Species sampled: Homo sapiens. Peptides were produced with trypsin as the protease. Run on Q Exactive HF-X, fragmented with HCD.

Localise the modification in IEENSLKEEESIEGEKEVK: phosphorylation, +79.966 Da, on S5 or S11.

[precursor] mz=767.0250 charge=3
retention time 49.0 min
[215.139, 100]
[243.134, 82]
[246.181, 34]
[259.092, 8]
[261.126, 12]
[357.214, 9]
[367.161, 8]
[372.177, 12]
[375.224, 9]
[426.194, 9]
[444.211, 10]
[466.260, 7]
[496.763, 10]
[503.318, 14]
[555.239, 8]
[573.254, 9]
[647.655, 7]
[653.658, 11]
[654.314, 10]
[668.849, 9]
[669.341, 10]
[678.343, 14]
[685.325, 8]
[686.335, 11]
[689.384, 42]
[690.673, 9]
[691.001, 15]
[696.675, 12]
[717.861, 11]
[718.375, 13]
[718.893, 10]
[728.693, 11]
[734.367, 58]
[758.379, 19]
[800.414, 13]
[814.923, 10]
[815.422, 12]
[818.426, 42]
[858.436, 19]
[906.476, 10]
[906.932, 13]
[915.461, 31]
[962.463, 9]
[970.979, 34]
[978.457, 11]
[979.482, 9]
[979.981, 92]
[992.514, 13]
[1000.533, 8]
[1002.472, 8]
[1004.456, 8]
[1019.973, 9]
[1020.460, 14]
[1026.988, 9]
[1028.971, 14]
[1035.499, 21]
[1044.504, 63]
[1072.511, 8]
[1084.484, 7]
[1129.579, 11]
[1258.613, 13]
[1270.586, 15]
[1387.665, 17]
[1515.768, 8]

S11 is the modified position, so the peptide reads IEENSLKEEES[+79.9663]IEGEKEVK. The ion evidence from b5+ at 573.254, b6+ at 686.335 and b9+ at 1072.511 matches a modified S11 and not a modification on S5.

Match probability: 99%
Annotation: {"a2+": 215.139, "b2+": 243.134, "y2+": 246.181, "internal-EE": 259.092, "y3-H2O+": 357.214, "b3+": 372.177, "y3+": 375.224, "internal-ENSL": 444.211, "y8++": 466.260, "y4+": 503.318, "b5-H2O+": 555.239, "b5+": 573.254, "b6+": 686.335, "y6+": 689.384, "prec-H3PO4+++": 734.367, "y13-H3PO4++": 758.379, "y7-H2O+": 800.414, "y14-H3PO4++": 814.923, "y14-H3PO4++ isotope": 815.422, "y7+": 818.426, "y15-H3PO4++": 858.436, "y16-H3PO4++": 915.461, "b17-H3PO4++": 978.457, "y17-H3PO4++": 979.981, "y9-H3PO4+": 1000.533, "y17-H2O++": 1019.973, "y17-NH3++": 1020.460, "y17++": 1028.971, "y18-H3PO4++": 1044.504, "b9+": 1072.511, "y18-H2O++": 1084.484, "y10-H3PO4+": 1129.579, "y11-H3PO4+": 1258.613, "b11-H3PO4+": 1270.586, "y12-H3PO4+": 1387.665, "y13-H3PO4+": 1515.768}